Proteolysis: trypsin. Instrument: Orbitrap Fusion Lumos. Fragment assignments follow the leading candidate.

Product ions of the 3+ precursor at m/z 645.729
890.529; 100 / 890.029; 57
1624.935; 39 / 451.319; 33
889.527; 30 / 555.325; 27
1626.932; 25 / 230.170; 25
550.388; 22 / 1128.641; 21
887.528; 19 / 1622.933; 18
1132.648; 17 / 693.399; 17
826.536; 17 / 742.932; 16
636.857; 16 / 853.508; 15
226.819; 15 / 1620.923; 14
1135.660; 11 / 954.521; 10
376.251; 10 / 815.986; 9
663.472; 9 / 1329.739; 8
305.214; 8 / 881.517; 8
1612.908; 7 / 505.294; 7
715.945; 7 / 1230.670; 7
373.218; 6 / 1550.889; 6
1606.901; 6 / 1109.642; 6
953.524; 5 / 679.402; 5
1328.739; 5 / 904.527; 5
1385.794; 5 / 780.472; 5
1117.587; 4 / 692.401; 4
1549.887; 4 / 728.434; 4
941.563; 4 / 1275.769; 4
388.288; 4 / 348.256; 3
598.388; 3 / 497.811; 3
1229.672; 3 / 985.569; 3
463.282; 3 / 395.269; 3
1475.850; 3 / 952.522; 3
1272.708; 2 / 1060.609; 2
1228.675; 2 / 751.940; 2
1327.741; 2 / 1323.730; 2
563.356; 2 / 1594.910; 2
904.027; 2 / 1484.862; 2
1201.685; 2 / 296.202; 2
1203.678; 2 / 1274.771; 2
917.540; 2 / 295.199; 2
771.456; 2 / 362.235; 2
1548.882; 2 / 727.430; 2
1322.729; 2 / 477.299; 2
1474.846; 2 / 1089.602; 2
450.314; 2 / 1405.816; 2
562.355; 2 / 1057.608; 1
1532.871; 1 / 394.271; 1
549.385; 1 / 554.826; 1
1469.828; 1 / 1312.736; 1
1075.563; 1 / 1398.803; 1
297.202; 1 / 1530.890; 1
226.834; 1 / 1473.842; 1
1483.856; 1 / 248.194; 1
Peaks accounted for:
  451.32 y1+
  550.39 y2+
  663.47 y3+
  826.54 y4+
  941.56 y5+
  715.95 y7++
  780.47 y8++
  376.25 b1+
  505.29 b2+
  497.81 b4++
  1109.64 b5+
  555.33 b5++
  1272.71 b6+
  636.86 b6++
  1385.79 b7+
  693.40 b7++
  1484.86 b8+
  742.93 b8++
  771.46 y8-H2O++
  348.26 a1+
  477.30 a2+
  305.21 whole tag
Candidate: [TMTpro]-AEGK[TMTpro]DYIVK[TMTpro]
Est. probability: 99%
PTMs: a TMTpro tag on the N-terminus, a TMTpro tag on K4 and a TMTpro tag on K9
Molecular formula: C70[13C]21H150N14[15N]6O24
Backbone bonds with an ion: 7 of 8